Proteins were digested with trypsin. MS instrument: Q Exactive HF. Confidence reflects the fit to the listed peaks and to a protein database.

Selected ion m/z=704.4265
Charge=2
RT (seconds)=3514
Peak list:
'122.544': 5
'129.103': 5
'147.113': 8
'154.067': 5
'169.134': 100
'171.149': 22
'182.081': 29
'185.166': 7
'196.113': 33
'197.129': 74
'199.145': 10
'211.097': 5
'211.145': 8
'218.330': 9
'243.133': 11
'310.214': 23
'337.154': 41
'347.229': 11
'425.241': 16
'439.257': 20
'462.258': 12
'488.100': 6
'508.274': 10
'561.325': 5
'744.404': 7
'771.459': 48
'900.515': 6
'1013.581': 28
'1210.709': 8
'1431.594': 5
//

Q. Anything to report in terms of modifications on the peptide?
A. No, none to report.

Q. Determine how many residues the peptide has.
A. The peptide has 13 residues.

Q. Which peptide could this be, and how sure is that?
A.
* VVPVLEPLVDTVK (confidence 99%)

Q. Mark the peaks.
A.
| m/z | ion |
|---|---|
| 771.46 | y7 |
| 1013.58 | y9 |
| 310.21 | internal-PVL |
| 171.15 | a2 |
| 439.26 | internal-PVLE |
| 425.24 | internal-PLVD |
| 462.26 | y4 |
| 347.23 | y3 |
| 199.15 | b2 |
| 147.11 | y1 |
| 900.52 | y8 |
| 561.33 | y5 |
| 129.10 | y1-H2O |

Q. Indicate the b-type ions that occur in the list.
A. b2.

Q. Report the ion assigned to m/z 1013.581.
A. You are looking at y9 at m/z 1013.581, which corresponds to the last 9 residues (LEPLVDTVK), charge 1+.

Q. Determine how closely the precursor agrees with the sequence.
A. A theoretical m/z of 704.4265 puts the error at 0.0 ppm.

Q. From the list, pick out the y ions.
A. y1, y3, y4, y5, y7, y8 and y9.